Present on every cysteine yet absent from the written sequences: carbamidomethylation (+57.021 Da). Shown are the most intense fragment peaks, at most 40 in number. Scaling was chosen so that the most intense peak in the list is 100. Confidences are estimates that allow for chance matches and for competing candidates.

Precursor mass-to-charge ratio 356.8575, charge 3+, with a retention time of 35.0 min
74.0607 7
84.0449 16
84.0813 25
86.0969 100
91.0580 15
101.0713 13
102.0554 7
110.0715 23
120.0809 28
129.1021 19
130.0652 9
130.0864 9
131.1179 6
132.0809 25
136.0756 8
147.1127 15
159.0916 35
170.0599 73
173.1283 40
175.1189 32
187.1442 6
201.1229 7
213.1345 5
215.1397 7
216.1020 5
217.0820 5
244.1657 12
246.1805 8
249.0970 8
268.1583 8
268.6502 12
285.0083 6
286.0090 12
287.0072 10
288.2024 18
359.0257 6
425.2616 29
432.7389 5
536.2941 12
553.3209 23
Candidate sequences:
1. WESIQHLR [98%]
Modifications: none; Calculated monoisotopic mass: 1067.5512 Da; Cleavages seen: 4 of 7; From protein: Uncharacterized protein (DPMN_159604, A0A9D4IQV8); Species: Dreissena polymorpha; Stretches of unproven order: W1-I4
Annotation:
| m/z | ion |
|---|---|
| 84.0449 | E-H2O immonium |
| 86.0969 | L/I immonium |
| 101.0713 | Q immonium |
| 102.0554 | E immonium |
| 110.0715 | H immonium |
| 159.0916 | W immonium |
| 173.1283 | int. SI-CO |
| 175.1189 | y1 |
| 201.1229 | int. SI |
| 213.1345 | y3 2+ |
| 217.0820 | int. ES |
| 268.6502 | y4-NH3 2+ |
| 288.2024 | y2 |
| 425.2616 | y3 |
| 432.7389 | y7-H2O 2+ |
| 536.2941 | y4-NH3 |
| 553.3209 | y4 |

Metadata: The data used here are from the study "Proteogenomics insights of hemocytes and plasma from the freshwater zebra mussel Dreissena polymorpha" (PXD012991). Biological source: Dreissena polymorpha. The peptides come from proteins digested with trypsin. These spectra were measured on Q Exactive.